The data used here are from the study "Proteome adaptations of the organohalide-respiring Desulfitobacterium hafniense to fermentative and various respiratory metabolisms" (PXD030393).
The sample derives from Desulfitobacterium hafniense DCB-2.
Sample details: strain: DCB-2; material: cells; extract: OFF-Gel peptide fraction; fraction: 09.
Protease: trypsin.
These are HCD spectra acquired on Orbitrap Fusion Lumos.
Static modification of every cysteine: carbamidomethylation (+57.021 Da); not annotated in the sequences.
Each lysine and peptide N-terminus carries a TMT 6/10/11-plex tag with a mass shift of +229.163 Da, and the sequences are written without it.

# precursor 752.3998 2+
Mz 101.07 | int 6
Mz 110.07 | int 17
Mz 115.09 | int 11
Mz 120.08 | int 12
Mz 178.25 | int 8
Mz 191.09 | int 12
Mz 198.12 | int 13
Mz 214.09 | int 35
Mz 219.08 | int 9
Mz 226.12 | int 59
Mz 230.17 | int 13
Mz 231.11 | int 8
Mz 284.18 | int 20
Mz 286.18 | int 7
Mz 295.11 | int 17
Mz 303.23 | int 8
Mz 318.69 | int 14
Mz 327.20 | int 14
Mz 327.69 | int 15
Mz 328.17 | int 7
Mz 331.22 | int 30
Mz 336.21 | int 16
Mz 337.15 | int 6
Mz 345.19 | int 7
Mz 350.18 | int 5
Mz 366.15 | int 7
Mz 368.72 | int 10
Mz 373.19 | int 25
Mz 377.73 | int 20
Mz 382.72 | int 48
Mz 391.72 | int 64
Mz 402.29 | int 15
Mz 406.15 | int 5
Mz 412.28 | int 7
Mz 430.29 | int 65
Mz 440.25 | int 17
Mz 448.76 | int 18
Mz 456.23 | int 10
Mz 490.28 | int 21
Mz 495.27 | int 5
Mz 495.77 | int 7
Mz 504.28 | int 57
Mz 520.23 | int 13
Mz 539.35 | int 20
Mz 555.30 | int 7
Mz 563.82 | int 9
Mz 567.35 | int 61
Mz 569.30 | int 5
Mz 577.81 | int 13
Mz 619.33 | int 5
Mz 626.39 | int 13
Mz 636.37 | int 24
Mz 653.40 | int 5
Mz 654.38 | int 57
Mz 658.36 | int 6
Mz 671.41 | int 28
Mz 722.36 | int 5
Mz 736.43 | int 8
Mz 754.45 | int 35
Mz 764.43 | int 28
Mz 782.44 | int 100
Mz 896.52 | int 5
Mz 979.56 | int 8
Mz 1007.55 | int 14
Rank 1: TVHSQPQFM(ox)AL 99%
Formula: C64[13C]4H107N16[15N]O19S | Theoretical neutral mass: 1502.7754 Da | Mass error: +6.4 ppm | Share of listed intensity explained: 75% | Bond coverage: 8 of 10 | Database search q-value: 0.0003 | Protein match: Homoserine kinase (thrB, B8FU92) | Protein positions: 153-163 | Neutral mass: 1502.785 Da
Ions assigned: b5 at 782.44 | b2 at 430.29 | b5++ at 391.72 | b3 at 567.35 | internal-QP at 226.12 | b4 at 654.38 | b7++ at 504.28 | b5-H2O++ at 382.72 | a5 at 754.45 | b1 at 331.22 | b5-H2O at 764.43 | internal-PQF at 373.19 | b4-H2O at 636.37 | a3 at 539.35 | internal-FM(ox) at 295.11 | b6++ at 440.25 | imm. H at 110.07 | a2 at 402.29 | b7 at 1007.55 | internal-QP-CO at 198.12 | b8++ at 577.81 | intact tag at 230.17 | internal-PQFM(ox) at 520.23 | a4 at 626.39 | internal-M(ox)A-CO at 191.09 | imm. F at 120.08 | internal-M(ox)A at 219.08 | a7 at 979.56 | a1 at 303.23 | b7-NH3++ at 495.77 | internal-FM(ox)A at 366.15 | b2-H2O at 412.28 | y3-CH4SO at 286.18 | imm. Q at 101.07 | y6-CH4SO at 658.36 | b8-NH3++ at 569.30 | y3 at 350.18 | y6 at 722.36 | b7-H2O++ at 495.27